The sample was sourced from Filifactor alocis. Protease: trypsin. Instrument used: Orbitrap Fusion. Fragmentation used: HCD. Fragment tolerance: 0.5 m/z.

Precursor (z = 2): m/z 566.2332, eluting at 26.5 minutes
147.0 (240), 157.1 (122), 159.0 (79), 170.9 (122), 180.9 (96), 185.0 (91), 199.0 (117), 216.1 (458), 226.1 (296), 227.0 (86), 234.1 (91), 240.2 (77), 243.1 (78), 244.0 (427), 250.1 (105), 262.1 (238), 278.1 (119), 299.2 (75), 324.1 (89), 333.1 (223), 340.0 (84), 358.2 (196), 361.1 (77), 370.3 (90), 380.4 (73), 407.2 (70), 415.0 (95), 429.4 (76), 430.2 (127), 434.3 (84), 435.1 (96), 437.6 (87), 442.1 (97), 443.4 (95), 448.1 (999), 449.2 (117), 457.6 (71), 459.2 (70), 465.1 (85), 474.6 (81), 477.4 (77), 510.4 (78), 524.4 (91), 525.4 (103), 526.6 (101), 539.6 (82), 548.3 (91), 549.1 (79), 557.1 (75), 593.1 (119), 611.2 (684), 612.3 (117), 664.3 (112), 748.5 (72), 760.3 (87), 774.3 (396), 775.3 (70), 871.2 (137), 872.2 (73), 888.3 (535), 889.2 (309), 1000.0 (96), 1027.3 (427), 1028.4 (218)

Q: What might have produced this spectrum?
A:
  NENYYDADK: almost certain, 99%

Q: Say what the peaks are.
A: 147.0 y1, 216.1 a2, 226.1 b2-H2O, 244.0 b2, 262.1 y2, 333.1 y3, 340.0 b3-H2O, 358.2 b3, 430.2 y4-H2O, 448.1 y4, 449.2 y4 M+1, 557.1 prec-H2O 2+, 611.2 y5, 612.3 y5 M+1, 774.3 y6, 775.3 y6 M+1, 888.3 y7, 889.2 y7 M+1

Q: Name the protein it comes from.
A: ABC transporter, substrate-binding protein, family 5 (HMPREF0389_00804, D6GQ29), residues 230 to 238.

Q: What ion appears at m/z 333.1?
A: The peak at m/z 333.1 comes from y3, that is, the last 3 residues (ADK), charge 1+.